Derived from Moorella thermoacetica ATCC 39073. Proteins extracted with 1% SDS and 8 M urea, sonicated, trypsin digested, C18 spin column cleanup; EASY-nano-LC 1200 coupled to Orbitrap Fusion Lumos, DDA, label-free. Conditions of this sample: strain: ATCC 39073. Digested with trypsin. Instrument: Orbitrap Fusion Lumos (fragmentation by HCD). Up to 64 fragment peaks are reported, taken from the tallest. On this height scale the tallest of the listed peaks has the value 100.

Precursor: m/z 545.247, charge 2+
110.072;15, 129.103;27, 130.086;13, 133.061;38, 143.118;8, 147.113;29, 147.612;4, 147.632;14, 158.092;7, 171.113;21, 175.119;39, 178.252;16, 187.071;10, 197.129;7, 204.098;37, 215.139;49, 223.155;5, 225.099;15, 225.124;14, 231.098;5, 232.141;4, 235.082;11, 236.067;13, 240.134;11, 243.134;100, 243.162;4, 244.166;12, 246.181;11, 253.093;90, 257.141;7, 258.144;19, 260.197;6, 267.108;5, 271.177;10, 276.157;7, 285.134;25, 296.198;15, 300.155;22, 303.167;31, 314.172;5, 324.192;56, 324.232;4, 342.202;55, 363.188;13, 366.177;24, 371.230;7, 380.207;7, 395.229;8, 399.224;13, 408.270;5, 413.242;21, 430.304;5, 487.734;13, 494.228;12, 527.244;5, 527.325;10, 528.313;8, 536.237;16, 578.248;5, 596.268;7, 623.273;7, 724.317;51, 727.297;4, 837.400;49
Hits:
- N[+0.9840]HITEMSEK - 99%
Mods: deamidation on N1
Molecular formula: C44H72N12O18S
Calculated mass: 1088.4808 Da
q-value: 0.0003
Peak labels:
147.113 → y1
276.157 → y2
363.188 → y3
494.228 → y4
623.273 → y5
724.317 → y6
837.400 → y7
487.734 → y8++
253.093 → b2
366.177 → b3
596.268 → b5
129.103 → y1-H2O
130.086 → y1-NH3
258.144 → y2-H2O
235.082 → b2-H2O
236.067 → b2-NH3
225.099 → a2
536.237 → prec-H2O++
110.072 → imm. H